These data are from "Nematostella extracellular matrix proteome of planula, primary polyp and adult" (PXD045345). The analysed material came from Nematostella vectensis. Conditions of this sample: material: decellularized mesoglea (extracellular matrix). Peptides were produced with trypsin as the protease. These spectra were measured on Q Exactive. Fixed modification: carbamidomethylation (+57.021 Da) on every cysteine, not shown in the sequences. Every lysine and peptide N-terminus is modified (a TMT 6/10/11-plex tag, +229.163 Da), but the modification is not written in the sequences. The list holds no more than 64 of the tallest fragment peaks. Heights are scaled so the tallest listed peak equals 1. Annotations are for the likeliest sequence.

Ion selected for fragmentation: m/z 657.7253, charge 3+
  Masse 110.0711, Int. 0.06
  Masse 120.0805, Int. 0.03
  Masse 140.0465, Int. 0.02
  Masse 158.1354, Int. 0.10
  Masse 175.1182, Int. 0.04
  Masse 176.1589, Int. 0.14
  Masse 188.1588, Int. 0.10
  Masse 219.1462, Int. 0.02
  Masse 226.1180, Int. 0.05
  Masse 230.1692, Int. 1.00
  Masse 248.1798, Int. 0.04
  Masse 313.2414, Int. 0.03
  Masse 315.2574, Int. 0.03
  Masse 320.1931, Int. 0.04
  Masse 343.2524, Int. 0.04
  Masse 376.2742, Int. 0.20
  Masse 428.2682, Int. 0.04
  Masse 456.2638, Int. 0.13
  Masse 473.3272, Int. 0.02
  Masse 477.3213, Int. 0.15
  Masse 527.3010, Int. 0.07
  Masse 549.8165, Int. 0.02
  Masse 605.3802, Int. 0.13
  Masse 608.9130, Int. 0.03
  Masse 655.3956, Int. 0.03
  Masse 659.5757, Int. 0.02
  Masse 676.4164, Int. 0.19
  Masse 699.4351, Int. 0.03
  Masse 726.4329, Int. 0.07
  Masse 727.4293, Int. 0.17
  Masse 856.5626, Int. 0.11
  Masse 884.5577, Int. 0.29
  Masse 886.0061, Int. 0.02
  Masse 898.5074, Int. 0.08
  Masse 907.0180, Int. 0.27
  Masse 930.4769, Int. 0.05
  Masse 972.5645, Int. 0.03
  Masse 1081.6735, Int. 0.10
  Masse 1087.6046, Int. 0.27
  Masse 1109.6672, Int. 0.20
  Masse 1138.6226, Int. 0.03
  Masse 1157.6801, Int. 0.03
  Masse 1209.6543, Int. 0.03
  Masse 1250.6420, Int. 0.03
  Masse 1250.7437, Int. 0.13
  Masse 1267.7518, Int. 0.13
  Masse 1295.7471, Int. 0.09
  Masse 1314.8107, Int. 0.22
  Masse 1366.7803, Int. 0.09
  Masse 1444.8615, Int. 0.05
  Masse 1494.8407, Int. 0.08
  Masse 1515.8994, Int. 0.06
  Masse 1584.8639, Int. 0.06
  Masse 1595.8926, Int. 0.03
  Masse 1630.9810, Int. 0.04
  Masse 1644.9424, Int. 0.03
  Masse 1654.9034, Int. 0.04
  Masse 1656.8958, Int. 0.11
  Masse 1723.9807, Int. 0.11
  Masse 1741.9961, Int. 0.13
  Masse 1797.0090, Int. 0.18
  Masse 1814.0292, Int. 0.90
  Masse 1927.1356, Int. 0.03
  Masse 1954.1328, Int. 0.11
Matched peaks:
  230.1692 tag ion
  376.2742 y1
  428.2682 a2
  456.2638 b2
  477.3213 y2
  527.3010 b3
  605.3802 y3
  655.3956 internal EAKP
  676.4164 y4
  856.5626 a4
  884.5577 b4
  1081.6735 a6
  1087.6046 y7
  1109.6672 b6
  1267.7518 a7
  1295.7471 b7
  1366.7803 b8
  1444.8615 y8
  1494.8407 b9
  1515.8994 y9
  1595.8926 b10
  1644.9424 y10
Ranking:
1. PEAKPQWAQTK 99%
Mods: only the fixed ones
Molecular formula: C82[13C]12H150N19[15N]3O23
Error: -0.9 ppm
Intensity explained: 48%
Protein match: Uncharacterized protein (NEMVEDRAFT_v1g233305, A7SK16)
Location: 381-391
Taxon: Nematostella vectensis
Observed mass: 1970.154 Da
Order taken from the database: P5-Q6